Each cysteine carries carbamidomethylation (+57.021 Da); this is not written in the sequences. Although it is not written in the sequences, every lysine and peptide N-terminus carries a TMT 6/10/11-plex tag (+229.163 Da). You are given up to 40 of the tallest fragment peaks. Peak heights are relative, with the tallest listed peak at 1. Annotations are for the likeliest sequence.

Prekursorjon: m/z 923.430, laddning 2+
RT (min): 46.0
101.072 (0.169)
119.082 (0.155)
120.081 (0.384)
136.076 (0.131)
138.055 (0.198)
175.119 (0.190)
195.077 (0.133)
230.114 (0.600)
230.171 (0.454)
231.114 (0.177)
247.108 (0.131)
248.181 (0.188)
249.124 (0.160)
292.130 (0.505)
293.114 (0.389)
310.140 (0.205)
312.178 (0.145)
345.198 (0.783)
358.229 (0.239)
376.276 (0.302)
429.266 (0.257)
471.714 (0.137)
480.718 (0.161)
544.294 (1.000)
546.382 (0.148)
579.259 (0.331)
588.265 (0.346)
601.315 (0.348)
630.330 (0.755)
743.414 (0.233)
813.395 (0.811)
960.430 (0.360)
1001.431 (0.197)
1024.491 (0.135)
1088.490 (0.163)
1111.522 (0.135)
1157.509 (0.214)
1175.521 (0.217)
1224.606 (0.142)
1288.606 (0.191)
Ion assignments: 101.07 Q immonium; 120.08 F immonium; 136.08 Y immonium; 230.11 internal-TQ; 230.17 intact tag; 231.11 internal-FT-H2O; 249.12 internal-FT; 292.13 y2-H2O; 293.11 y2-NH3; 310.14 y2; 358.23 b1; 429.27 b2; 544.29 b3; 601.32 b4; 813.40 b6; 960.43 b7; 1024.49 b8-CH4SO; 1088.49 b8; 1111.52 b9-CH4SO; 1157.51 b9-H2O; 1175.52 b9; 1224.61 b10-CH4SO; 1288.61 b10
Candidates:
#1 QADGPDM(ox)QSLFTQY (99%)
Elemental formula: C77[13C]4H121N18[15N]O28S
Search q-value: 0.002
Protein: Apolipoprotein A-II (Apoa2, P09813)
Location: 24-37
Measured neutral mass: 1844.845 Da
Order not fixed by the main ion series: P5-D6, F11-T12, Q13-Y14

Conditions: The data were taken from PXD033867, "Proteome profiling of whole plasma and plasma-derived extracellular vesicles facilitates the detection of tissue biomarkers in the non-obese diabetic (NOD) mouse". Sampled organism(s): Mus musculus. Conditions of this sample: strain: NOD; fraction: HiRIEF fraction 01. The protease here was trypsin. These are HCD spectra acquired on Q Exactive HF.